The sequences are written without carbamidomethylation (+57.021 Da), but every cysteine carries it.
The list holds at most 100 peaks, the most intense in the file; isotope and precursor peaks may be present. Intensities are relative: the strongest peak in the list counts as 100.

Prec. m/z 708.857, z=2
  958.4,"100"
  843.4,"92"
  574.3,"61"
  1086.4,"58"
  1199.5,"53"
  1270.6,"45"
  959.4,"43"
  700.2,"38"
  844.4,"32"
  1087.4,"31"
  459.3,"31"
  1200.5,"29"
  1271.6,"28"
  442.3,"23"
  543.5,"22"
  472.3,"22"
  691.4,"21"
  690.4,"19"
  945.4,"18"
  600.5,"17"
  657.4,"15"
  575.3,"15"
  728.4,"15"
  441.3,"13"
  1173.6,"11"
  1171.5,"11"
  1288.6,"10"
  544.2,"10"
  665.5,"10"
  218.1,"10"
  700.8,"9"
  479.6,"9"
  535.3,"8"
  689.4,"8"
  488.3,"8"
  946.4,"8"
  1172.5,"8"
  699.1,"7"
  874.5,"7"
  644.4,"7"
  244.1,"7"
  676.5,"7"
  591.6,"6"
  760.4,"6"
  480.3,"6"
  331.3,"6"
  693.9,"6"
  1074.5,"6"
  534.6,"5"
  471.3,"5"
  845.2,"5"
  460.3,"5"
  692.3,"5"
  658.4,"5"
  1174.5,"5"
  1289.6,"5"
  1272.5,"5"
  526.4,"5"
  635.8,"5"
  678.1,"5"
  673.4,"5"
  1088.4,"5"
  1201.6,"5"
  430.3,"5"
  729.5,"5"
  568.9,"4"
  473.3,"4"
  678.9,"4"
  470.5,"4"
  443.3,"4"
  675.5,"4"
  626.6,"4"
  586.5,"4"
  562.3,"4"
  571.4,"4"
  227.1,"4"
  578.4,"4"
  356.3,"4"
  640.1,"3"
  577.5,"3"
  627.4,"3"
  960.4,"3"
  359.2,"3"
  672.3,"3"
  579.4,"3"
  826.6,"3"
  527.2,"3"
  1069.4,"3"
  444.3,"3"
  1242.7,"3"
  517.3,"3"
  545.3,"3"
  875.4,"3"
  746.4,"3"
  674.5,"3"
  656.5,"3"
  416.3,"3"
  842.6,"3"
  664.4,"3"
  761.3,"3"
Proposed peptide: SRVEANADDQIAK - near certain
PTMs: none
Molecular formula: C57H97N19O23
Theoretical neutral mass: 1415.7005 Da
Intensity explained: 75%
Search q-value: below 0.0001
Fragment matches: 958.4 = b9; 843.4 = b8; 574.3 = y5; 1086.4 = b10; 1199.5 = b11; 1270.6 = b12; 959.4 = b9 13C; 700.2 = precursor-18^2; 844.4 = b8 13C; 1087.4 = b10 13C; 459.3 = y4; 1200.5 = b11 13C; 1271.6 = b12 13C; 442.3 = y4-17; 472.3 = b4; 945.4 = y9; 600.5 = b11^2; 657.4 = b6; 575.3 = y5 13C; 728.4 = b7; 441.3 = y4-18; 1173.6 = y11; 1171.5 = a11; 665.5 = y12^2; 218.1 = y2; 700.8 = precursor-17^2; 479.6 = b9^2; 689.4 = y6; 946.4 = y9 13C; 874.5 = y8; 244.1 = b2; 760.4 = y7; 331.3 = y3; 1074.5 = y10; 460.3 = y4 13C; 658.4 = b6 13C; 1174.5 = y11 13C; 729.5 = b7 13C; 443.3 = y4-17 13C; 227.1 = b2-17; 1069.4 = b10-17; 875.4 = y8 13C; 761.3 = y7 13C

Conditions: Sample origin: Magallana gigas. Sample details: material: gill mitochondria; extract: phosphoprotein-enriched mitochondrial proteins. The proteins had been digested by trypsin. Fragment tolerance: 0.5 m/z.